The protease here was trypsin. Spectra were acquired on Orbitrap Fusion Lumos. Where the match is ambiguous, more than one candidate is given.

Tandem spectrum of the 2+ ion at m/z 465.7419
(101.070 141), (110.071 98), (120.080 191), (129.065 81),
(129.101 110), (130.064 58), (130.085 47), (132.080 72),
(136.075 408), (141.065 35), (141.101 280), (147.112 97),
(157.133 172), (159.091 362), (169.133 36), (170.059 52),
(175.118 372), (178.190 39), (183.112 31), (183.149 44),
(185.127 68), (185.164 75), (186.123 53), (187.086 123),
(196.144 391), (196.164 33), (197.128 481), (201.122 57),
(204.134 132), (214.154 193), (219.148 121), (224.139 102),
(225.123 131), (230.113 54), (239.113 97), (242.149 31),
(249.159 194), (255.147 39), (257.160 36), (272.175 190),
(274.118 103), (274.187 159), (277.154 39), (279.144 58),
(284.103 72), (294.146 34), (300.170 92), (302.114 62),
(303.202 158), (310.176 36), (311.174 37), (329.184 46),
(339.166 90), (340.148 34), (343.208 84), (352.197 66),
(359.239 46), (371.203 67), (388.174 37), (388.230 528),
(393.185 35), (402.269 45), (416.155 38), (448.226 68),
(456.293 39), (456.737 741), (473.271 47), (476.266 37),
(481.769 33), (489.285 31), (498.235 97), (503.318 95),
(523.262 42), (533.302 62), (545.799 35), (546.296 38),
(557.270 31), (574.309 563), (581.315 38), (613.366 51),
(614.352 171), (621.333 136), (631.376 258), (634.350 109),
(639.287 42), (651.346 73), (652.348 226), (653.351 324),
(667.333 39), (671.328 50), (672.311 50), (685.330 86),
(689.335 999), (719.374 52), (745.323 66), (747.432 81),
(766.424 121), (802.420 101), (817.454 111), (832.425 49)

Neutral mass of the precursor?
Result 929.469 Da; calc: (m/z − 1.00728) × 2.

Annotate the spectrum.
101.070 = a(1), 159.091 = imm(W), 175.118 = y(1), 214.154 = a(2), 224.139 = b(2)-H2O, 225.123 = b(2)-NH3, 242.149 = b(2), 257.160 = y(2)-NH3, 274.187 = y(2), 279.144 = y(4)-NH3++, 329.184 = a(3), 339.166 = b(3)-H2O, 340.148 = b(3)-NH3, 371.203 = y(3)-NH3, 388.230 = y(3), 416.155 = internal DWN, 456.737 = p-H2O++, 574.309 = y(4), 639.287 = b(5)-H2O, 671.328 = y(5)-H2O, 672.311 = y(5)-NH3, 689.335 = y(5), 802.420 = y(6)

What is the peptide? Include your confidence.
QLDWNVR
Estimated confidence: 99%
Alternatives: none

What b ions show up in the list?
b2.

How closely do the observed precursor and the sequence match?
The mass error is -2.9 ppm, as the calculated m/z is 465.7432.

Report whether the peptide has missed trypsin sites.
Missed cleavages: none.